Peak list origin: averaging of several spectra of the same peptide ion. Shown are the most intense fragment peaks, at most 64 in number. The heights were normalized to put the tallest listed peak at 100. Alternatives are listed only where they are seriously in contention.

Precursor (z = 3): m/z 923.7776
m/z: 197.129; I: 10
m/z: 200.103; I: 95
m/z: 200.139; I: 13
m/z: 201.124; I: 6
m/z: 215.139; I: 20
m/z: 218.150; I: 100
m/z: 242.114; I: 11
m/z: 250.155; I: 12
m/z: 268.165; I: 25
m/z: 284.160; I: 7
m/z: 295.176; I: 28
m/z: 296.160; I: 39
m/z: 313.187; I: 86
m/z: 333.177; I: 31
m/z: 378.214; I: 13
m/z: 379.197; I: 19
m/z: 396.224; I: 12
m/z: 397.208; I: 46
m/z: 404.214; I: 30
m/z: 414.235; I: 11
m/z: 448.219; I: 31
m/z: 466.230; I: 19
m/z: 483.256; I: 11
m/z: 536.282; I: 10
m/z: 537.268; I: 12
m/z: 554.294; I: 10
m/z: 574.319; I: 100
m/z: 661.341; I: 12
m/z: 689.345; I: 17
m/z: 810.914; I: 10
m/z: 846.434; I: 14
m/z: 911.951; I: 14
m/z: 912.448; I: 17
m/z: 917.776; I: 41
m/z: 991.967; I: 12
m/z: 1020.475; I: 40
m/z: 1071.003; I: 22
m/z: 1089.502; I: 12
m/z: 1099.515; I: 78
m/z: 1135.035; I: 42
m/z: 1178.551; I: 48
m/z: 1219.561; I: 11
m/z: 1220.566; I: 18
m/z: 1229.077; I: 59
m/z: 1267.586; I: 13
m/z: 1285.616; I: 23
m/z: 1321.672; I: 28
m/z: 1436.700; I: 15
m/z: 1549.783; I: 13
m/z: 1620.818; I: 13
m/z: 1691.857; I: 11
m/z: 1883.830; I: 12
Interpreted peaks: 218.150 is y2; 333.177 is y3; 404.214 is y4; 574.319 is y6; 689.345 is y7; 1321.672 is y12; 661.341 is y12++; 1436.700 is y13; 1549.783 is y14; 1620.818 is y15; 810.914 is y15++; 1691.857 is y16; 846.434 is y16++; 911.951 is y17++; 991.967 is y18++; 1020.475 is y19++; 1071.003 is y20++; 1099.515 is y21++; 1135.035 is y22++; 1178.551 is y23++; 1229.077 is y24++; 1285.616 is y25++; 200.103 is b2; 313.187 is b3; 414.235 is b4; 200.139 is y2-H2O; 201.124 is y2-NH3; 295.176 is b3-H2O; 296.160 is b3-NH3; 396.224 is b4-H2O; 397.208 is b4-NH3; 554.294 is b6-H2O; 1089.502 is b21-H2O++; 1267.586 is b25-H2O++; 917.776 is precursor-H2O+++; 197.129 is int(IT-H2O); 215.139 is int(IT); 912.448 is y17++ isotope
Potential peptides:
- QAITSAGTGC(cam)MAALDAERYLDGLADAK (99%)
Modifications: carbamidomethylation on C10
Elemental formula: C115H189N33O42S2
Share of listed intensity explained: 85%
Bond coverage: 19 of 26
Source protein: Thioredoxin reductase (trxB, P0A9P4)
Position in protein: 295-321

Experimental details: Organism(s): Escherichia coli. The peptide ions were fragmented by HCD.